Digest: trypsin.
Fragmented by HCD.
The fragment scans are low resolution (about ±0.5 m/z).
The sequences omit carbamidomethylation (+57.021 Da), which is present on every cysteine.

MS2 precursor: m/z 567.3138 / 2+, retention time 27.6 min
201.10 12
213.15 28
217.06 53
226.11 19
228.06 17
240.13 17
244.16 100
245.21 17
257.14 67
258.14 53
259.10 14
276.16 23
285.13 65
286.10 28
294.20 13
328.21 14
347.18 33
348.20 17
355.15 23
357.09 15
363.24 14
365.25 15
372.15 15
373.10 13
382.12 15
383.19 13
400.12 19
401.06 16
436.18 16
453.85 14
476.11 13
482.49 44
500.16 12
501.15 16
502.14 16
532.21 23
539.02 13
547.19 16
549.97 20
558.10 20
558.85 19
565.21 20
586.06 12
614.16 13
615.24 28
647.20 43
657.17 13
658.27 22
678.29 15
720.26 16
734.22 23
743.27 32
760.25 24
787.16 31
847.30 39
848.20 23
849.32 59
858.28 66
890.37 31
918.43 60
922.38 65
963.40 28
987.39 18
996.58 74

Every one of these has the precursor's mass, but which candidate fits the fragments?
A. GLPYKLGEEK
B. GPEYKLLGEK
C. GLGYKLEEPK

C

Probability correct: 0.99
Identified fragments: 226.11 y2-H2O+; 228.06 b3+; 244.16 y2+; 355.15 y3-H2O+; 372.15 y6++ or b7-H2O++; 373.10 y3+ or b4-H2O+; 453.85 y7++; 482.49 y8++; 501.15 b5-H2O+; 502.14 y4+; 558.10 parent-H2O++; 615.24 y5+; 743.27 y6+; 890.37 b8+; 963.40 y8+; 987.39 b9+